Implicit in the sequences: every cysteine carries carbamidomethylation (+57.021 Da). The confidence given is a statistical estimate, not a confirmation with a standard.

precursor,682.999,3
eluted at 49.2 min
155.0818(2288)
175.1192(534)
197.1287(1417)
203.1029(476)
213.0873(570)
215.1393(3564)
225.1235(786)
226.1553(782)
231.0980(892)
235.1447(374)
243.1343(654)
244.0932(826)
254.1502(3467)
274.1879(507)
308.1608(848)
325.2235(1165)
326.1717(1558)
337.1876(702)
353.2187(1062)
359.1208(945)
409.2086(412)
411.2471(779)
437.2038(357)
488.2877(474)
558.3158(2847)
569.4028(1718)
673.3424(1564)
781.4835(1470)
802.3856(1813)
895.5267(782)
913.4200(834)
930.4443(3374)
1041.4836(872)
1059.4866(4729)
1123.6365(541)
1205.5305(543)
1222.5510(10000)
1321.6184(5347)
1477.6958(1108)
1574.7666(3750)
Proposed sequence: EITEPGVVYEQEDFHVR - 99%
Molecular formula: C91H135N23O31
Calculated mass: 2045.9694 Da
Bonds covered: 12 of 16
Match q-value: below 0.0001
Protein match: Ribonuclease Z (rnz, A0AAE6IW99)
Observed mass: 2045.975 Da
Order taken from the database: E1-I2, T3-E4, P5-V7
Fragment ions:
ion	m/z
y9	1222.5510
y10	1321.6184
y8	1059.4866
y13	1574.7666
a2	215.1393
internal PGV	254.1502
y7	930.4443
y4	558.3158
internal PG	155.0818
y6	802.3856
y5	673.3424
b3-H2O	326.1717
internal PGVV	353.2187
internal TE	231.0980
y8-H2O	1041.4836
y7-NH3	913.4200
b2-H2O	225.1235
y3	411.2471
b2	243.1343
internal TE-H2O	213.0873
y9-NH3	1205.5305
y1	175.1192
y2	274.1879
internal TE-CO	203.1029
Another precursor seems to contribute: NEDINPDPVLLK, charge 2, m/z 683.87; its peaks: b2 244.0932, b3 359.1208, y5 569.4028, y7 781.4835, y8 895.5267, y10 1123.6365

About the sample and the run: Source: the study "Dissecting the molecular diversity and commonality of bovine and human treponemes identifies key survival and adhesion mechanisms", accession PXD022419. Sample conditions: organism: Treponema phagedenis; material: cell pellet. Digestion of the proteins employed trypsin. Data were collected on Q Exactive.